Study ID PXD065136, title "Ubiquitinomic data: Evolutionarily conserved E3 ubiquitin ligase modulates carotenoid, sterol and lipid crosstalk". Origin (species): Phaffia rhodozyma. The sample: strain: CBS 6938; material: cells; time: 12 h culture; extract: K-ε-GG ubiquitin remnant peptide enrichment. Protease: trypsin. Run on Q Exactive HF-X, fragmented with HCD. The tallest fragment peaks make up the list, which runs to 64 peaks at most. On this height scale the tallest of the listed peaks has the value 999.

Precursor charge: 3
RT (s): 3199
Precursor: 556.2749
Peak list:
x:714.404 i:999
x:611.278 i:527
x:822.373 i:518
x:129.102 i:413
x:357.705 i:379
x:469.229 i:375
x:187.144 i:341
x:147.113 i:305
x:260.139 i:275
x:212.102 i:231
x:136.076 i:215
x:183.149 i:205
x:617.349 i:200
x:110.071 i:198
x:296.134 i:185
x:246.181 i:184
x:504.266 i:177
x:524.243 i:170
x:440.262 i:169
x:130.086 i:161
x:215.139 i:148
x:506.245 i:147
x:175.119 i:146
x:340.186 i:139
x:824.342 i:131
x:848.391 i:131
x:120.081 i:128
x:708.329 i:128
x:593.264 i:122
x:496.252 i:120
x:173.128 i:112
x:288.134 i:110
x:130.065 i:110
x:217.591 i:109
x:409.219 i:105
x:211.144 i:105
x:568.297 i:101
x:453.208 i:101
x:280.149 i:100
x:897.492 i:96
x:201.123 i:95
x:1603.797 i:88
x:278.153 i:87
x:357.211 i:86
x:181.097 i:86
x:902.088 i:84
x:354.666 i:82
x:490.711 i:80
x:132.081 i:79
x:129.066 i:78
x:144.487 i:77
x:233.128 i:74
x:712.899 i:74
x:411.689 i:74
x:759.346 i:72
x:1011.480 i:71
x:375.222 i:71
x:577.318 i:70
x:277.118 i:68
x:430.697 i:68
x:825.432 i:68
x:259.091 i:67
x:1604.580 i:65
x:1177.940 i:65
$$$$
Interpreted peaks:
mz,ion
110.071,imm(H)
129.102,y1-H2O
130.086,y1-NH3
147.113,y1
173.128,internal LS-CO
183.149,internal PI-CO
201.123,internal LS
211.144,internal PI
212.102,internal PN
246.181,y2
259.091,internal EE
296.134,b3
340.186,internal PIE
354.666,b7++
357.211,y3-H2O
357.705,y6++
375.222,y3
409.219,b4
411.689,b8++
453.208,internal HLSD
469.229,internal PIEE
496.252,b5
504.266,y4
568.297,internal PIEEV
593.264,b6-H2O
611.278,b6
617.349,y5
708.329,b7
714.404,y6
822.373,b8
Putative peptide: TGHLSDPNMPIEEVK
Est. probability: 99%
Next best: -
Modifications: none
Share of listed intensity explained: 63%
Bonds covered: 12 of 14
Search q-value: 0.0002
Taxon: Phaffia rhodozyma
Neutral mass: 1665.803 Da